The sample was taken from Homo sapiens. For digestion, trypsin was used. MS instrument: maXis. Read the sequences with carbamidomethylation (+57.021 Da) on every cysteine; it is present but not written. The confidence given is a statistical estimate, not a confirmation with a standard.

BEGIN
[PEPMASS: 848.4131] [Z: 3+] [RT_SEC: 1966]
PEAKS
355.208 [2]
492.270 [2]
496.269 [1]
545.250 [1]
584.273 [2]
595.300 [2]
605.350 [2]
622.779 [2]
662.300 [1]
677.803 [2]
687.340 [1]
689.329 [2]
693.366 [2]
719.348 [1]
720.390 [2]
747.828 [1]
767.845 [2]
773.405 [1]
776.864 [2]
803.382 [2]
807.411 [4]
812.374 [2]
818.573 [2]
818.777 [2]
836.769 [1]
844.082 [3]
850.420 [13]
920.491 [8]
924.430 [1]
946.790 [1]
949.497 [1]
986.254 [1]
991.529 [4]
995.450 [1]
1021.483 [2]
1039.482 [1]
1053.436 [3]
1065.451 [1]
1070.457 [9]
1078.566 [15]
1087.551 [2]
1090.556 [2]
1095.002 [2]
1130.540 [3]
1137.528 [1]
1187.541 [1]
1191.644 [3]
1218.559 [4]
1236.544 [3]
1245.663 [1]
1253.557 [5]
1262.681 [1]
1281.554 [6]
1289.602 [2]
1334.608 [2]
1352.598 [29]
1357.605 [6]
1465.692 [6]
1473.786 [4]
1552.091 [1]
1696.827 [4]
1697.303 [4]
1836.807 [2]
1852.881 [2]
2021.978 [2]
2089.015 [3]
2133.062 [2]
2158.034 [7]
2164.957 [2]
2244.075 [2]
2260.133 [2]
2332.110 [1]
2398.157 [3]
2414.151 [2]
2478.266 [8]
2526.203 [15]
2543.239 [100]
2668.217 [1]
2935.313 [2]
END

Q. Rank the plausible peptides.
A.
- TNAVAHVDDM[Oxidation]PNALSALSDLHAHK: 98%

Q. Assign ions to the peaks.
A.
2543.239 p
1352.598 b13
1078.566 y10
1070.457 b10
920.491 y8
2158.034 y20
1465.692 b14
1281.554 b12
1253.557 a12
991.529 y9
807.411 y7
1473.786 y14
1191.644 y11
1053.436 b10-NH3
1130.540 b22++
693.366 b7
720.390 y6
355.208 y3
803.382 b16-H2O++
605.350 y5
776.864 b15++
767.845 b15-H2O++
1095.002 b21++
812.374 b16++
492.270 y4
1262.681 y12
496.269 y9++
1245.663 y12-NH3